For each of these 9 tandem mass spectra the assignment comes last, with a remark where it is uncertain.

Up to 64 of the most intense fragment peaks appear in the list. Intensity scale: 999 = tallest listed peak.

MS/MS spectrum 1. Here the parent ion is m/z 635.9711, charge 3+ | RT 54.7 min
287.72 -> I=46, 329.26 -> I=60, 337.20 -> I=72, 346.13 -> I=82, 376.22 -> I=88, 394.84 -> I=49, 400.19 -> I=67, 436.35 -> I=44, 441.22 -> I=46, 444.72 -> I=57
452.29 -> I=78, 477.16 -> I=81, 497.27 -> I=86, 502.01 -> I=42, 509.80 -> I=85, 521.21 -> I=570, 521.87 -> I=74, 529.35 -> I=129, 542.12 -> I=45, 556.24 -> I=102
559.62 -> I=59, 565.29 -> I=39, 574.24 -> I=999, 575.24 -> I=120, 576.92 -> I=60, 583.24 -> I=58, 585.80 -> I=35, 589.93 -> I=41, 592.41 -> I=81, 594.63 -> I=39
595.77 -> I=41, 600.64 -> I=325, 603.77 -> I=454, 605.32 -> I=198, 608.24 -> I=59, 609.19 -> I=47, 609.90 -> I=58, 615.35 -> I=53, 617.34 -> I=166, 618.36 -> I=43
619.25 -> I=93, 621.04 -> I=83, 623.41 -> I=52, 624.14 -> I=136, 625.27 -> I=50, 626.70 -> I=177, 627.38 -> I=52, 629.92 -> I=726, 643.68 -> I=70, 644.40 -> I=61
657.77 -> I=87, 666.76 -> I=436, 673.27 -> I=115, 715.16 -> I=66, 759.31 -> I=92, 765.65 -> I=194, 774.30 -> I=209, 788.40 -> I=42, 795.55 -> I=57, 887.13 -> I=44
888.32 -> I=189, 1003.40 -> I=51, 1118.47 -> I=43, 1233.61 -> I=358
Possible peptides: {"(tmt)-VAEDDEDDDVD(-h2o)TK(tmt)": 0.75, "(tmt)-VAEDDEDDDVDT(-h2o)K(tmt)": 0.15}
Too few site-determining ions to place the modification firmly.
Measured neutral mass: 1904.891 Da
Labelled peaks for the first candidate:
mz,ion
574.24,y3
629.92,prec-H2O+++
666.76,b10++
1233.61,b9
765.65,b12++
888.32,b6
617.34,b9++
529.35,b3
575.24,y3 13C
673.27,y4
556.24,y3-H2O
759.31,b5
376.22,y1
657.77,b10-H2O++
509.80,y7++
477.16,y2
452.29,y6++
337.20,y4++
400.19,b2
715.16,b11++
644.40,b4
329.26,b1
608.24,b9-H2O++
559.62,b8++
444.72,b6++
1003.40,b7
394.84,y5++
287.72,y3++
1118.47,b8
788.40,y5

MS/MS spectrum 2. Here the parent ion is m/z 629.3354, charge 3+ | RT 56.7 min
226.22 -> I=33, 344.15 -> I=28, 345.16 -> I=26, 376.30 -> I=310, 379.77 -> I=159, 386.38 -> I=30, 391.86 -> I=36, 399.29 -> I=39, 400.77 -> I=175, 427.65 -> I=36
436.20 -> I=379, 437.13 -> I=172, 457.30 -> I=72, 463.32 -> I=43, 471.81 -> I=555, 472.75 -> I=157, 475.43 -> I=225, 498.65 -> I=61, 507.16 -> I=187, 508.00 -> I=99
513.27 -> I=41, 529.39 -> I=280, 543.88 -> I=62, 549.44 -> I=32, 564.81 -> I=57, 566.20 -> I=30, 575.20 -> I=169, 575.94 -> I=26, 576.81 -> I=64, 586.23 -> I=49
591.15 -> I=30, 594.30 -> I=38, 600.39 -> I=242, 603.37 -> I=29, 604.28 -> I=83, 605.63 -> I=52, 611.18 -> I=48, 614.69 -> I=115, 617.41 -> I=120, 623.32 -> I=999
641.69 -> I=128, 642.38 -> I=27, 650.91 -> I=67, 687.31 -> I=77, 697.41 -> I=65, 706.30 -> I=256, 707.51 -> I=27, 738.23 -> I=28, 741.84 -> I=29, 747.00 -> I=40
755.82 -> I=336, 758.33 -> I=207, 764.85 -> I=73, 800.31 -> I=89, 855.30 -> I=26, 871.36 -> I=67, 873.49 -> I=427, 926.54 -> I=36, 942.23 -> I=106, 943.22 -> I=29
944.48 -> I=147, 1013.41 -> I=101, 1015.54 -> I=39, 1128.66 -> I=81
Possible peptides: {"(tmt)-ESEPQAAADAT(-h2o)EVK(tmt)": 0.80, "(tmt)-ESEPQAAADATE(-h2o)VK(tmt)": 0.10}
Too few site-determining ions to place the modification firmly.
Measured neutral mass: 1884.984 Da
Labelled peaks for the first candidate:
mz,ion
623.32,prec-H2O+++
471.81,b7++
873.49,y6
436.20,b6++
755.82,b13++
376.30,y1
706.30,b12++
600.39,b10++
475.43,y2
758.33,y5
507.16,b8++
400.77,b5++
575.20,b3
379.77,y5++
944.48,y7
641.69,b11++
942.23,b7
1013.41,b8
800.31,b5
604.28,y3
1128.66,b9
687.31,y4
457.30,y2-H2O
871.36,b6
543.88,y9++
564.81,b9++
586.23,y3-H2O
1015.54,y8
943.22,b7 13C
344.15,y4++
855.30,y6-H2O

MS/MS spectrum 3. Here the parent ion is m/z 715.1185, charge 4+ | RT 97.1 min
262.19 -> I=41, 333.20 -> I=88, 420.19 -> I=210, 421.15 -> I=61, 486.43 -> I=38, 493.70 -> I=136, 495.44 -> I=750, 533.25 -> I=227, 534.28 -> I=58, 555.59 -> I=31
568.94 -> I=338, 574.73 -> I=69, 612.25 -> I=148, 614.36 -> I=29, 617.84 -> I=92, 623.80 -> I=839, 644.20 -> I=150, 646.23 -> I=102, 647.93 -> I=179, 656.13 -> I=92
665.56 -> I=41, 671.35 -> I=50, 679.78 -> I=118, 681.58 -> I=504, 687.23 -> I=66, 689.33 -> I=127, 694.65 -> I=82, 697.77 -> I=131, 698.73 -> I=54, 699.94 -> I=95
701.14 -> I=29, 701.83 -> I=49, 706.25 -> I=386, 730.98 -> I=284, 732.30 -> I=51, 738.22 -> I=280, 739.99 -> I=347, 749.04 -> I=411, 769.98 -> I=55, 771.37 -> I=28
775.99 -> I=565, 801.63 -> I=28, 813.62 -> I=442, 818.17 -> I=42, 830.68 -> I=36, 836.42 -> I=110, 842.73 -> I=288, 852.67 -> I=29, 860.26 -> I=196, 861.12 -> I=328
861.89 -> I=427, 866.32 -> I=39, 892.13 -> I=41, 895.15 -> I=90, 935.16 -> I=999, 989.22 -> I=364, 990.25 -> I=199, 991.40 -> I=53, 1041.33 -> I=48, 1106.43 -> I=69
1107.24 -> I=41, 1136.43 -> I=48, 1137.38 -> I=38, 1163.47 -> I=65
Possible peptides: {"(tmt)-GHN(deam)GWVTQIATTPQFPDMILSASR": 0.95}
Formula: C124[13C]4H198N33[15N]O38S
Backbone bonds with an ion: 10 of 23
Measured neutral mass: 2856.445 Da
Labelled peaks:
mz,ion
935.16,b15++
495.44,y9++
681.58,y12++
861.89,b14++
749.04,b12++
989.22,y18++ or y9
739.99,b12-H2O++
568.94,y10++
533.25,y5
420.19,y4
647.93,b10++
612.25,b9++
646.23,y6
333.20,y3
1106.43,b18++
421.15,y4 13C
534.28,y5 13C
1136.43,y10
818.17,y15++
262.19,y2
1137.38,y10 13C

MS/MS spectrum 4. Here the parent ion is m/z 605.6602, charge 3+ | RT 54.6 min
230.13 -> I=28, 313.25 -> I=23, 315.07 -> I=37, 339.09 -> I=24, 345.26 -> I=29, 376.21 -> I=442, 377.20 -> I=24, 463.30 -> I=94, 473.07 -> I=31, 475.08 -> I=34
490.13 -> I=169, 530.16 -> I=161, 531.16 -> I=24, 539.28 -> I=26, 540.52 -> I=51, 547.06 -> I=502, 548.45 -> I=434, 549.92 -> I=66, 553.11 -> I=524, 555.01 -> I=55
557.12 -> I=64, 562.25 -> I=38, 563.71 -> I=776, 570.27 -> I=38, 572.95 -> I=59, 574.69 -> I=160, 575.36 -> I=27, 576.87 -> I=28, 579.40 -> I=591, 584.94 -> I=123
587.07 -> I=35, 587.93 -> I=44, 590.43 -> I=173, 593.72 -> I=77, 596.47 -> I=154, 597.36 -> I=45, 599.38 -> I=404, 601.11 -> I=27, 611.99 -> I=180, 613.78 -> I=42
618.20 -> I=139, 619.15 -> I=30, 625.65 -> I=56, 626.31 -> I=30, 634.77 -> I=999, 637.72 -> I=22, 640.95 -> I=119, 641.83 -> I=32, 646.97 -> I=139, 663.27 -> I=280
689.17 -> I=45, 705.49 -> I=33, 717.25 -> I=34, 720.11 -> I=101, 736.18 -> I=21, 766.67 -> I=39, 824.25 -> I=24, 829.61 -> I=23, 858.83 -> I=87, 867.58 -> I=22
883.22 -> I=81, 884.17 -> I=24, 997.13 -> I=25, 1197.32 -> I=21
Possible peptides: {"(tmt)-IN(deam)VYYNEAAGNK(tmt)": 0.95}
Formula: C76[13C]8H129N17[15N]2O25
Backbone bonds with an ion: 8 of 11
Measured neutral mass: 1813.959 Da
Labelled peaks:
mz,ion
634.77,b9++
563.71,b7++
547.06,y3
376.21,y1
548.45,y8++
599.38,b8++
663.27,b10++
590.43,b8-H2O++
490.13,y2
530.16,y3-NH3
618.20,y4
720.11,b4 or b11++
883.22,b5
557.12,b3
689.17,y5
315.07,a1
473.07,y2-NH3
619.15,y4 13C
601.11,y4-NH3
884.17,b5 13C
531.16,y3-NH3 13C
377.20,y1 13C
1197.32,b8

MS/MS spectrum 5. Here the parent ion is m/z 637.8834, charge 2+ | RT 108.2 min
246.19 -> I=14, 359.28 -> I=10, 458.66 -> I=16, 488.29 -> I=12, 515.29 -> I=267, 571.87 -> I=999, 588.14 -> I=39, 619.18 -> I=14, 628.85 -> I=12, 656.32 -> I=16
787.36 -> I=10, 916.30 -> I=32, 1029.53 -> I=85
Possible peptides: {"(tmt)-TVLIMELIN": 0.99}
Formula: C55[13C]4H104N11[15N]O16S
Backbone bonds with an ion: 4 of 8
Measured neutral mass: 1273.752 Da
Labelled peaks:
mz,ion
515.29,a3
1029.53,b7
916.30,b6
656.32,b4
246.19,y2
787.36,b5

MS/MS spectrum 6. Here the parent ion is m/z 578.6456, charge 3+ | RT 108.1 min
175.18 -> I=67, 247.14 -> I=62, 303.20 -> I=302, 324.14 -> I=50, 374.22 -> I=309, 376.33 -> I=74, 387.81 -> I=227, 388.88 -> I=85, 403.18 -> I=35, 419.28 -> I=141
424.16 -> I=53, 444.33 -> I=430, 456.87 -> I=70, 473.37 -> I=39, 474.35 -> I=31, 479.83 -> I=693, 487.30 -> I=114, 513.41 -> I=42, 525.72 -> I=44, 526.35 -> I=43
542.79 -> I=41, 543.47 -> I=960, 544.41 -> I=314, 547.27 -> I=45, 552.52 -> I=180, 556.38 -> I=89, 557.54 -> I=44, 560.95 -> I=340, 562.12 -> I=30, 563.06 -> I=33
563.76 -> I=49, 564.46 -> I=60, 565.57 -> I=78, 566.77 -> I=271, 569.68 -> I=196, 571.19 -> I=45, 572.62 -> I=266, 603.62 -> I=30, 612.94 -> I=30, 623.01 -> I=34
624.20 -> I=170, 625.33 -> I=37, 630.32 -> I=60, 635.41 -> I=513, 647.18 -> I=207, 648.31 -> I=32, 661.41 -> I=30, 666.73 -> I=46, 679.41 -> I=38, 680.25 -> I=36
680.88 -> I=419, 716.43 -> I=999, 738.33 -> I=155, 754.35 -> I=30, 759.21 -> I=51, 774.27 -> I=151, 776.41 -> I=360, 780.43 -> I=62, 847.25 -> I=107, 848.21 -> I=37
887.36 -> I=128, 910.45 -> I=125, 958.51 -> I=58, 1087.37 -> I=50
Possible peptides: {"(tmt)-NIVW(diox)IAEC(cam)IAQR": 0.90}
Formula: C73[13C]4H125N20[15N]O22S
Backbone bonds with an ion: 9 of 11
Measured neutral mass: 1732.915 Da
Labelled peaks:
mz,ion
716.43,b10++
479.83,b6++
444.33,b5++
680.88,b9++
776.41,y6
374.22,y3
303.20,y2
572.62,prec-H2O+++
387.81,b4++
647.18,y5
624.20,b8++
774.27,b4
887.36,b5
487.30,y4
847.25,y7
556.38,b3
175.18,y1
780.43,b11++
958.51,b6
424.16,y7++
324.14,y5++
557.54,b3 13C
848.21,y7 13C
648.31,y5 13C

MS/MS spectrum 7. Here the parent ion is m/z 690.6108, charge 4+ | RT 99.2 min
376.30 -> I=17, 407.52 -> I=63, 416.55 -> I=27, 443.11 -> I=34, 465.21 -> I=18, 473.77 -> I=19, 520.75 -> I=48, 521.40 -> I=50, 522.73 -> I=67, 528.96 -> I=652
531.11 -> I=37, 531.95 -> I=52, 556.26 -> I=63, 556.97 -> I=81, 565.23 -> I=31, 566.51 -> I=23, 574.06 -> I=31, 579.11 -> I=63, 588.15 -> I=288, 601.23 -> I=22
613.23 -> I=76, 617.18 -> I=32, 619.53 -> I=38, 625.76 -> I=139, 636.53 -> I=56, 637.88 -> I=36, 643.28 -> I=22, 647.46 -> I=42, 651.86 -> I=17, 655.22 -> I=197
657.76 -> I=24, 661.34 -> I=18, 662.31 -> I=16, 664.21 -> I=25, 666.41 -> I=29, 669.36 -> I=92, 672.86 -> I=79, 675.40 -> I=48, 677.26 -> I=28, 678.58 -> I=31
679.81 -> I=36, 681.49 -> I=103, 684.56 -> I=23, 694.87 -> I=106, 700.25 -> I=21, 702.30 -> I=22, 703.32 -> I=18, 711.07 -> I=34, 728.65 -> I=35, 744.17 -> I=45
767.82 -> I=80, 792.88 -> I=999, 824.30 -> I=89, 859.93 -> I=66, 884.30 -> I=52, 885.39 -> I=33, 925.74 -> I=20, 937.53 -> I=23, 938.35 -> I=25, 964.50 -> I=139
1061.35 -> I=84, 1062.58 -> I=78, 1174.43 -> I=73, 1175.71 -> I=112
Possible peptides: {"(tmt)-AWNTEDDLPVYLARPGSAAQTPR via the M+2 peak": 0.95}
Formula: C119[13C]4H190N33[15N]O38
Backbone bonds with an ion: 9 of 22
Measured neutral mass: 2758.414 Da (M+2 peak)
Labelled peaks:
mz,ion
792.88,y15++
528.96,y15+++
964.50,y18++
694.87,y13++
824.30,b12++
1061.35,b7
1174.43,b8
556.26,y11++
884.30,y9
885.39,y9 13C
937.53,b14++
702.30,b4
601.23,b3
643.28,y6

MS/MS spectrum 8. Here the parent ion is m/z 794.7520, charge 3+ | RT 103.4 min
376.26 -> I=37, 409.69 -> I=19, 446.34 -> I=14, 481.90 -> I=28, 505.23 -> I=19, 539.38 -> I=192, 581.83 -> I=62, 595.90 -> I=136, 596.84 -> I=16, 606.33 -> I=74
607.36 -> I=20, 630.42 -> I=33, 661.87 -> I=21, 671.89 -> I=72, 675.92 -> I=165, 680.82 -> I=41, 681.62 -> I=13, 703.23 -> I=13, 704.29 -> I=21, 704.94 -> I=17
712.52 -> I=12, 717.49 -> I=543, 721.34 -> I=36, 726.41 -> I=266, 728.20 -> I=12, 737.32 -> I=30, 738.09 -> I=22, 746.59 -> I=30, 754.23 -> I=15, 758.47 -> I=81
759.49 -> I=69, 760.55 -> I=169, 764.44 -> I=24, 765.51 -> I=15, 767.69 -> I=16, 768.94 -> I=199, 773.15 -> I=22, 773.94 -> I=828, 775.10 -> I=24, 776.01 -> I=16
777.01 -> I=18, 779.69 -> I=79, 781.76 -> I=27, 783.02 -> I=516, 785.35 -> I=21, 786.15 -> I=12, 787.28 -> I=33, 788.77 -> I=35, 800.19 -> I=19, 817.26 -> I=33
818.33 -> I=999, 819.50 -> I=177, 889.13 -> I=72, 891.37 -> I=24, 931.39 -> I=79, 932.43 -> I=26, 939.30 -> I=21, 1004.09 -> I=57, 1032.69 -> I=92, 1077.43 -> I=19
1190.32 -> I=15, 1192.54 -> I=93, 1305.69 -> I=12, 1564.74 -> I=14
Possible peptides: unidentified
Measured neutral mass: 2381.234 Da

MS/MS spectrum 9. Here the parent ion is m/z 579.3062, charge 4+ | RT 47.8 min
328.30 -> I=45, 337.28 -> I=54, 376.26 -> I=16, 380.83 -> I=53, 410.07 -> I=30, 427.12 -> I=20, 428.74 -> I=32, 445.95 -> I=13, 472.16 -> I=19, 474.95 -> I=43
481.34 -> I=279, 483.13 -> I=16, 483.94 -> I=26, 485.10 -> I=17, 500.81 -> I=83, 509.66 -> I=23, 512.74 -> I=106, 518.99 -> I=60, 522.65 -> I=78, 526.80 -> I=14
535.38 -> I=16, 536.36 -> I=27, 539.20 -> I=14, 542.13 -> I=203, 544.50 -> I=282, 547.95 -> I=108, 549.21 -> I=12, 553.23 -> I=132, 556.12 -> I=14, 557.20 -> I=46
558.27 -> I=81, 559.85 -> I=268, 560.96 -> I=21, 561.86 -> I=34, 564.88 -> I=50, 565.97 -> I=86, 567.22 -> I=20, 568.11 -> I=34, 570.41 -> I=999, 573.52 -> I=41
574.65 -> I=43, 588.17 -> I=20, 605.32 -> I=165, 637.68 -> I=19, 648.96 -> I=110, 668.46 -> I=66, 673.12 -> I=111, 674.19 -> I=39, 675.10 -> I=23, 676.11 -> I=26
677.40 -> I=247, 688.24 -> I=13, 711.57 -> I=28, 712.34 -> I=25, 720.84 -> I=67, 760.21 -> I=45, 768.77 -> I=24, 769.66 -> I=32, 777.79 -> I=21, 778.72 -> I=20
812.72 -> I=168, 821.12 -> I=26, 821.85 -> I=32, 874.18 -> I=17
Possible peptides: {"(tmt)-TQTISNSGSAN(deam)GIHQPDK(tmt)": 0.80}
Measured neutral mass: 2313.196 Da
Labelled peaks:
mz,ion
677.40,y11++
542.13,b3-H2O
605.32,y9++
553.23,b9++
673.12,b4
648.96,y10++
547.95,y14+++
720.84,y12++
760.21,b5
674.19,b4 13C
777.79,y13++
588.17,y3

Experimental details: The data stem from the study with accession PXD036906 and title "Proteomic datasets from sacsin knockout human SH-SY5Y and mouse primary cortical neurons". The material is from Mus musculus. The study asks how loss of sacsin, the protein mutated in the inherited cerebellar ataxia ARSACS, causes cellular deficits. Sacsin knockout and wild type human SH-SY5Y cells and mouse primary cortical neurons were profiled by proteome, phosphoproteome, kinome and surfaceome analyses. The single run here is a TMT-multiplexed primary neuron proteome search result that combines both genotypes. Enzymatic digestion was performed using trypsin. The data were collected using CID fragmentation. The fragment scans are low resolution (about ±0.5 m/z).